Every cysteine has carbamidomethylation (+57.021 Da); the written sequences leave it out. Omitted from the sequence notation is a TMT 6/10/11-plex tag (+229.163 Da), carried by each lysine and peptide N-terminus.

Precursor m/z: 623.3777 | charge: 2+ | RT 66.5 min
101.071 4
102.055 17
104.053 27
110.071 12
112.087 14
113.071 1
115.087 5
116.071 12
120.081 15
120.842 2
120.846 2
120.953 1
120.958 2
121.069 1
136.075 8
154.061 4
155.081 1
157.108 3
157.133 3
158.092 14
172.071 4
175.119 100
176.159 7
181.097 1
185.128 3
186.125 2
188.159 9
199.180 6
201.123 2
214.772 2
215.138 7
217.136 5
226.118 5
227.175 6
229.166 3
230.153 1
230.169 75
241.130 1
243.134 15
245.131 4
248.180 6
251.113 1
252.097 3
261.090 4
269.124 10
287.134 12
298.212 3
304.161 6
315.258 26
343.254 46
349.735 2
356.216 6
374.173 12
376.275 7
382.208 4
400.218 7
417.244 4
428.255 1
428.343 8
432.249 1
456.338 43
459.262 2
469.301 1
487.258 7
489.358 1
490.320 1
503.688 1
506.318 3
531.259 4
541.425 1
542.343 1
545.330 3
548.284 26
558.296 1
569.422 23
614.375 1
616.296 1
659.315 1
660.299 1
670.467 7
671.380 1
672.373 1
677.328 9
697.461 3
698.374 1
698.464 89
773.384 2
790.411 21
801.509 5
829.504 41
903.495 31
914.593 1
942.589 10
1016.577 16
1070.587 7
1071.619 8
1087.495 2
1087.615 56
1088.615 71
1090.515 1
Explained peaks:
y1	175.119
y2	304.161
y3	417.244
y4	548.284
y5	677.328
y6	790.411
y7	903.495
b1	343.254
b2	456.338
b3	569.422
b4	698.464
b5	829.504
b6	942.589
y1-H2O	157.108
y1-NH3	158.092
y2-NH3	287.134
y3-NH3	400.218
y4-NH3	531.259
y5-H2O	659.315
y5-NH3	660.299
y6-NH3	773.384
a1	315.258
a2	428.343
a3	541.425
a4	670.467
a5	801.509
a6	914.593
p-H2O(2+)	614.375
int. II-CO	199.180
int. IE-CO	215.138
int. ML-CO	217.136
int. II	227.175
int. IE	243.134
int. ML	245.131
int. EM	261.090
int. IIE	356.216
int. IEM	374.173
int. IIEM	487.258
imm E	102.055
imm M	104.053
imm R-NH3	112.087
whole tag	230.169
Assignment: LIIEMLER (0.99)
Modified residues: only the fixed ones
Molecular formula: C53[13C]4H101N12[15N]O15S
Bond coverage: 7 of 7
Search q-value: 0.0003
Organism: Homo sapiens

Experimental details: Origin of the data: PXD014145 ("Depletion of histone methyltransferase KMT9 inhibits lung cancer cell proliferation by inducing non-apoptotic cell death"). The sample material stems from Homo sapiens. Conditions of this sample: strain: A549; material: cells; time: 3 days after transfection; medium: DMEM with 10% fetal calf serum; mixed conditions: siControl and siKMT9alpha knock-down, 4 replicates each. Protein digestion was performed with trypsin. Mass spectrometer Q Exactive, fragmentation HCD.